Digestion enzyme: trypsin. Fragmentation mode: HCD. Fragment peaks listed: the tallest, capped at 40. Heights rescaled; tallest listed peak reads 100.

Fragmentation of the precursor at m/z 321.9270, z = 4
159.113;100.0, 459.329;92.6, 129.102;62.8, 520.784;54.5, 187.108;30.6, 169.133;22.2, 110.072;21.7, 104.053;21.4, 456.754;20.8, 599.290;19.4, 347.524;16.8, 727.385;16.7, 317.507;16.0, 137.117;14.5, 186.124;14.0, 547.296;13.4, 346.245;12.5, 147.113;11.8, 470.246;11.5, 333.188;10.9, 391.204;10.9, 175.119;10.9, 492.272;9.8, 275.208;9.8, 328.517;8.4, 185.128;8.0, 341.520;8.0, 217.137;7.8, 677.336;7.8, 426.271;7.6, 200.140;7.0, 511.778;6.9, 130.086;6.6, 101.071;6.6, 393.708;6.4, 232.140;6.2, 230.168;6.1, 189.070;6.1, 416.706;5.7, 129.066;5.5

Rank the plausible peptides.
LMGAGKKEHTGR
Est. probability: 99%

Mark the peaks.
{"175.119": "y1", "232.140": "y2", "333.188": "y3", "470.246": "y4", "599.290": "y5", "727.385": "y6", "456.754": "y8++", "492.272": "y9++", "328.517": "y9+++", "520.784": "y10++", "347.524": "y10+++", "391.204": "y11+++", "511.778": "y10-H2O++", "217.137": "a2", "104.053": "imm M", "110.072": "imm H"}